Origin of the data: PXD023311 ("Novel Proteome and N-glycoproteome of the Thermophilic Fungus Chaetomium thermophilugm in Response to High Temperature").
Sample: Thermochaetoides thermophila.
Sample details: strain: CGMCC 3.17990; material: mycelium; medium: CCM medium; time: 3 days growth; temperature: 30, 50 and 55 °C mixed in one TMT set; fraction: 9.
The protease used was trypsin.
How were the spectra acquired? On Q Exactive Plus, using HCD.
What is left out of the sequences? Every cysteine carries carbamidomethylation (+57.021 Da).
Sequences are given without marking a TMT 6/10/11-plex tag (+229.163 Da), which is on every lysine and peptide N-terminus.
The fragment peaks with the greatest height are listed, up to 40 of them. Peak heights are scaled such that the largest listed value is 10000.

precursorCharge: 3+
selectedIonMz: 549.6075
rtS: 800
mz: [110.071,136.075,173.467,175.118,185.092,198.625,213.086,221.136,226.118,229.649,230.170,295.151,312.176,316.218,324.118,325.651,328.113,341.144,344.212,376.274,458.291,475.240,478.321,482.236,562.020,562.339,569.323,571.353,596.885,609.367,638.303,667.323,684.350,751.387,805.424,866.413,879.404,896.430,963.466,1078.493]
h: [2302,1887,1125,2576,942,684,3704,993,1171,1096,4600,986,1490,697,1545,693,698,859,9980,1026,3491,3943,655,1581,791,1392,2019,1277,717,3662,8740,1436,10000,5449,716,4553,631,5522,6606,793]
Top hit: NPQDPDIYYHR
Confidence: secure
Mods: only the fixed ones; Intensity explained: 81%; Cleavages seen: 9 of 10; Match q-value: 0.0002; Protein match: Mitochondrial import receptor subunit-like protein (CTHT_0062880, G0SE88); Residues: 399-409; Taxon: Chaetomium thermophilum; Measured neutral mass: 1645.801 Da
Assignments: 110.071 imm(H), 136.075 imm(Y), 175.118 y1+, 185.092 int(DP-CO), 213.086 int(DP), 226.118 int(PQ), 230.170 whole tag, 295.151 y2-NH3+, 312.176 y2+, 316.218 a1+, 328.113 int(DPD), 341.144 int(PQD), 344.212 b1+, 475.240 y3+, 482.236 y7++, 569.323 b3+, 638.303 y4+, 667.323 b4-NH3+, 684.350 b4+, 751.387 y5+, 866.413 y6+, 879.404 b6-NH3+, 896.430 b6+, 963.466 y7+, 1078.493 y8+